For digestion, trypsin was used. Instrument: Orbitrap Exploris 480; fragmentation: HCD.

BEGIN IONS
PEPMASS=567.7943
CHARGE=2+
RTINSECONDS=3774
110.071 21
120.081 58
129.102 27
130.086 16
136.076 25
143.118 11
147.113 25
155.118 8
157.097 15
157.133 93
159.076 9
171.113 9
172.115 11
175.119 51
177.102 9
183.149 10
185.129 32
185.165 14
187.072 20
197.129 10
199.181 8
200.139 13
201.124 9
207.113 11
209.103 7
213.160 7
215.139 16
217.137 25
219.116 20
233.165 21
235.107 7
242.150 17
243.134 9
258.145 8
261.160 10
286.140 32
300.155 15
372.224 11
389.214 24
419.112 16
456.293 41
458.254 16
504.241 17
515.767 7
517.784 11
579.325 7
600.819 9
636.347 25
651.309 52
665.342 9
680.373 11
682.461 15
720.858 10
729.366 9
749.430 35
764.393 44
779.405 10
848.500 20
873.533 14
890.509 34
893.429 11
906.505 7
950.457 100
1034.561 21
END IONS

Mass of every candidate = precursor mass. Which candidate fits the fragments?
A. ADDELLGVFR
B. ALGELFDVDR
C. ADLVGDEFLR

Answer B: ALGELFDVDR. Matched fragment ions of the b and y series: 2 for A, 9 for B and 3 for C.

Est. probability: 99%
Identified fragments: 120.081: imm. F, 157.133: a2, 175.119: y1, 185.129: b2, 242.150: b3, 300.155: int(LGE), 389.214: y3, 504.241: y4, 651.309: y5, 764.393: y6, 893.429: y7, 950.457: y8